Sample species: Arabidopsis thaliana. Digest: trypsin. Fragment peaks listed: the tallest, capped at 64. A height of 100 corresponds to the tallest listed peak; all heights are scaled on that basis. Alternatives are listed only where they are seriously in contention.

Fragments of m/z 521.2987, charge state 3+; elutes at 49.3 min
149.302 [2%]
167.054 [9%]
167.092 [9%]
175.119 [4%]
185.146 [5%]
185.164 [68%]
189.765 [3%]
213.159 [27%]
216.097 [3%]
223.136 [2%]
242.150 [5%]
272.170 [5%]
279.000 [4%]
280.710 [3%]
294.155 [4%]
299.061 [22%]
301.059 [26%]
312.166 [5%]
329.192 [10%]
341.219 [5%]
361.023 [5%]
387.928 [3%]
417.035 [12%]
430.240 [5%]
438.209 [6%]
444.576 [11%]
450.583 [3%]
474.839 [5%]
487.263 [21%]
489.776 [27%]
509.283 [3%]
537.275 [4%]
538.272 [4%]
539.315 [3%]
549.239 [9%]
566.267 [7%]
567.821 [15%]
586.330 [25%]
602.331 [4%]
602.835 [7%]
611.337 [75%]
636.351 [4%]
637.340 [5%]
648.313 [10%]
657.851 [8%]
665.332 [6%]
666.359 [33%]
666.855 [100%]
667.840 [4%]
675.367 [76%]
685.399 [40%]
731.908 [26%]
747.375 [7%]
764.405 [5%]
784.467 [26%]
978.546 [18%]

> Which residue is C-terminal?
Arginine (R)

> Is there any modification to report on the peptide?
Yes. Modification list: carbamidomethylation on H7.

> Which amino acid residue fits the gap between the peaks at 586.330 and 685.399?
The step is 99.069; valine (V) has residue mass 99.068 and matches it.

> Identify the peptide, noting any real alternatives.
VLQSGVH(+57.02)VVVGTPGR
Estimated probability: 0.90
Lower-ranked matches: none

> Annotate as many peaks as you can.
mz,ion
666.855,y13-NH3 2+
675.367,y13 2+
611.337,y12 2+
185.164,a2
685.399,y7
666.359,y13-H2O 2+
213.159,b2
489.776,y9 2+
731.908,y14 2+
784.467,y8
586.330,y6
487.263,y5
978.546,y9
567.821,y11 2+
329.192,y3
438.209,int SGVH(+57.02)
341.219,b3
242.150,int LQ
312.166,y3-NH3
430.240,y4
175.119,y1
602.331,y12-H2O 2+
294.155,int VH(+57.02)
450.583,y13 3+
539.315,y10 2+
216.097,int QS